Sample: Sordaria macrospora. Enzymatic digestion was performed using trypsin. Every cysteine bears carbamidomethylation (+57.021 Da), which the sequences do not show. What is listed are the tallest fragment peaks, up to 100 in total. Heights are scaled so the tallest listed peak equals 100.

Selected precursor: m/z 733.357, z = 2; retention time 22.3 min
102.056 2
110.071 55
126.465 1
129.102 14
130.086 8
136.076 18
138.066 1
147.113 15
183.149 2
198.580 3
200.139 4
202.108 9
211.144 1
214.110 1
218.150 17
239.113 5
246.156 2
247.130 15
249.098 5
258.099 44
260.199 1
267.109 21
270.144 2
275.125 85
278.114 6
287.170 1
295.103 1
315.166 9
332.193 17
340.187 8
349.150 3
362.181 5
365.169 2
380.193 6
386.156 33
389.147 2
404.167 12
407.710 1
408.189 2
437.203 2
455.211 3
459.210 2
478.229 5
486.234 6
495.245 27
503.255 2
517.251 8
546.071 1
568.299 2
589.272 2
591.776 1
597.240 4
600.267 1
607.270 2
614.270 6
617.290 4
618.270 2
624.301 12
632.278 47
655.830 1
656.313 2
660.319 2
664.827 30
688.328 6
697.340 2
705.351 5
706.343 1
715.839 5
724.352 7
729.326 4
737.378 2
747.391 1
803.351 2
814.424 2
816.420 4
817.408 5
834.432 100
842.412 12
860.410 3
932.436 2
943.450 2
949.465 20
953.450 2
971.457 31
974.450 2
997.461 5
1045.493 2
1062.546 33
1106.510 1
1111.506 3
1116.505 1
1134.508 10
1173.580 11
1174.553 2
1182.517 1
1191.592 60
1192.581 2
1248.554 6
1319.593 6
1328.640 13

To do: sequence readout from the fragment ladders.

Since the precursor at m/z 733.357 has charge 2+, its neutral mass is 1464.699 Da.

y ions read from the C-terminal end; the starting point is water plus a proton (19.018):
y1 147.113: +128.095 = K
y2 218.150: +71.037 = A
y3 332.193: +114.043 = N
y5 624.301: +292.108 = a mass that would fit E + Y
y6 737.378: +113.077 = L/I
y7 834.432: +97.054 = P
y8 949.465: +115.033 = D
y9 1062.546: +113.081 = L/I
y10 1191.592: +129.046 = E
y11 1328.640: +137.048 = H
Final y -> MH+: 137.07 = H

b series, reading in from the N-terminus, initial value a proton (1.007):
b2 275.125: +274.118 = perhaps H + H
b3 404.167: +129.042 = E
b4 517.251: +113.084 = L/I
b5 632.278: +115.027 = D
b6 729.326: +97.048 = P
b7 842.412: +113.086 = L/I
b8 971.457: +129.045 = E
b9 1134.508: +163.051 = Y
b10 1248.554: +114.046 = N
b11 1319.593: +71.039 = A
Taking water and the last b ion from MH+ leaves 128.10 = K

The match is HHEIDPLEYNAK (calculated mass 1464.700 Da). The mass differences alone cannot distinguish L from I.

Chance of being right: 99%
Fragment matches: 102.06 is Imm-E | 110.07 is Imm-H | 129.10 is y1-H2O | 130.09 is y1-NH3 | 136.08 is Imm-Y | 147.11 is y1 | 183.15 is internal PL-CO | 200.14 is y2-H2O | 211.14 is internal PL | 218.15 is y2 | 239.11 is internal HE-CO | 247.13 is a2 | 249.10 is internal HE-H2O | 267.11 is internal HE | 275.13 is b2 | 278.11 is internal YN | 315.17 is y3-NH3 | 332.19 is y3 | 340.19 is internal PLE | 349.15 is internal YNA | 362.18 is internal HEI-H2O | 365.17 is b6(2+) | 380.19 is internal HEI | 386.16 is b3-H2O | 404.17 is b3 | 455.21 is internal EIDP | 478.23 is y4-NH3 | 486.23 is b8(2+) | 517.25 is b4 | 607.27 is y5-NH3 | 614.27 is b5-H2O | 617.29 is internal PLEYN | 624.30 is y5 | 632.28 is b5 | 655.83 is y11-H2O(2+) | 656.31 is y11-NH3(2+) | 664.83 is y11(2+) | 688.33 is internal PLEYNA | 724.35 is prec-H2O(2+) | 729.33 is b6 | 737.38 is y6 | 814.42 is a7 | 816.42 is y7-H2O | 817.41 is y7-NH3 | 834.43 is y7 | 842.41 is b7 | 932.44 is y8-NH3 | 949.47 is y8 | 953.45 is b8-H2O | 971.46 is b8 | 1062.55 is y9 | 1116.51 is b9-H2O | 1134.51 is b9 | 1173.58 is y10-H2O | 1174.55 is y10-NH3 | 1191.59 is y10 | 1248.55 is b10 | 1319.59 is b11 | 1328.64 is y11